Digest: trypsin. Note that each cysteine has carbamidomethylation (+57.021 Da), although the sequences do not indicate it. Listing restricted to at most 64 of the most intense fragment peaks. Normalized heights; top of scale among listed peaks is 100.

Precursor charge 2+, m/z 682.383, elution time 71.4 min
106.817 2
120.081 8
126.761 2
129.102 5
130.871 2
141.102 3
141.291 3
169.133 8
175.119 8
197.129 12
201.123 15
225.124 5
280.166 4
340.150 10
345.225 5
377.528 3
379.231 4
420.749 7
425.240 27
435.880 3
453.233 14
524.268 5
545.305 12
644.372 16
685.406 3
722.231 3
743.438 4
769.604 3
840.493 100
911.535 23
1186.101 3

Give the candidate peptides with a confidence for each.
{"[Gln->pyro-Glu]-QLDIAPVVAEAVR": "99%"}

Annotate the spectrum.
y1+ 175.12, a2+ 197.13, b2+ 225.12, b3+ 340.15, y3+ 345.23, y8++ 420.75, a4+ 425.24, b4+ 453.23, b5+ 524.27, y5+ 545.31, y6+ 644.37, y7+ 743.44, y8+ 840.49, y9+ 911.54

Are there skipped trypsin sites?
The peptide contains none.

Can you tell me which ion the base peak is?
The ion y8+ accounts for m/z 840.493: the last 8 residues (PVVAEAVR), charge 1+.